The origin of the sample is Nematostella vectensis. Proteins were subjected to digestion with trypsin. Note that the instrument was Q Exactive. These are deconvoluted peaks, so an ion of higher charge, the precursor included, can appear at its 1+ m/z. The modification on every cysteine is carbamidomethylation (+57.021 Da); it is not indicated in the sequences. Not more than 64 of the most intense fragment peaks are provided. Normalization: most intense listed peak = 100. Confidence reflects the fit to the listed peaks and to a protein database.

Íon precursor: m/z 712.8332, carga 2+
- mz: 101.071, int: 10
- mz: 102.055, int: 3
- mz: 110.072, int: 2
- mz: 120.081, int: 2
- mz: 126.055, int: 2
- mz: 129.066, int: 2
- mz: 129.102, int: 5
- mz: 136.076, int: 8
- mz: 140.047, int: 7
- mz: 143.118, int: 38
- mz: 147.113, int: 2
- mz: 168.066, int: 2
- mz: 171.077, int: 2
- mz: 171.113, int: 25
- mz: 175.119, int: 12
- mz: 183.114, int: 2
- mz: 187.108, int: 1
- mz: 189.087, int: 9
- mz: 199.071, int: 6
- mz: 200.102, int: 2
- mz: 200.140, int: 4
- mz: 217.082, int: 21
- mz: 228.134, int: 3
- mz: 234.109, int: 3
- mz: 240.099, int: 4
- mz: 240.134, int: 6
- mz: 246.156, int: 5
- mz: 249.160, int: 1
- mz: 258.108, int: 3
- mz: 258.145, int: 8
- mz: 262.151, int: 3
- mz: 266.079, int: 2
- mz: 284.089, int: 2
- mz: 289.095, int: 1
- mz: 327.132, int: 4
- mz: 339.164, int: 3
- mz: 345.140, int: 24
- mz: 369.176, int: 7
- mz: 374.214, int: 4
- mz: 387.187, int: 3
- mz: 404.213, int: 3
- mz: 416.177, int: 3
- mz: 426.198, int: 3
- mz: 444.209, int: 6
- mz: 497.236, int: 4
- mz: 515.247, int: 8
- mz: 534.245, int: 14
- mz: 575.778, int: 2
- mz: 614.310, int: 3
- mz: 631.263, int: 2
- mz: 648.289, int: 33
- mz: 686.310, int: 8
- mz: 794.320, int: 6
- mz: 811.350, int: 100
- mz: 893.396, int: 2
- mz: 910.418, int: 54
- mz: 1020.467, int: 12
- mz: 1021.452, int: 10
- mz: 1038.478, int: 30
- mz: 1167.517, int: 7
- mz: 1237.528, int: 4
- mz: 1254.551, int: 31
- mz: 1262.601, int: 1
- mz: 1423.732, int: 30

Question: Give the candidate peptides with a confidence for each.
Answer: AVSEQVYNCQAR (prob. 0.99)

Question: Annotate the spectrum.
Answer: 101.071 = imm Q, 102.055 = imm E, 136.076 = imm Y, 143.118 = a2, 171.113 = b2, 175.119 = y1, 187.108 = int(VS), 189.087 = int(SE-CO), 199.071 = int(SE-H2O), 200.102 = int(QA), 200.140 = int(QV-CO), 217.082 = int(SE), 228.134 = int(QV), 240.099 = int(EQ-H2O), 240.134 = b3-H2O, 246.156 = y2, 258.108 = int(EQ), 258.145 = b3, 289.095 = int(CQ), 327.132 = int(SEQ-H2O), 345.140 = int(SEQ), 369.176 = b4-H2O, 374.214 = y3, 387.187 = b4, 444.209 = int(VSEQ), 497.236 = b5-H2O, 515.247 = b5, 534.245 = y4, 614.310 = b6, 631.263 = y5-NH3, 648.289 = y5, 794.320 = y6-NH3, 811.350 = y6, 893.396 = y7-NH3, 910.418 = y7, 1021.452 = y8-NH3, 1038.478 = y8, 1167.517 = y9, 1237.528 = y10-NH3, 1254.551 = y10

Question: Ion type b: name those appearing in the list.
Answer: b2, b3, b4, b5 and b6.

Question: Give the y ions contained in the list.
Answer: y1, y2, y3, y4, y5, y6, y7, y8, y9 and y10.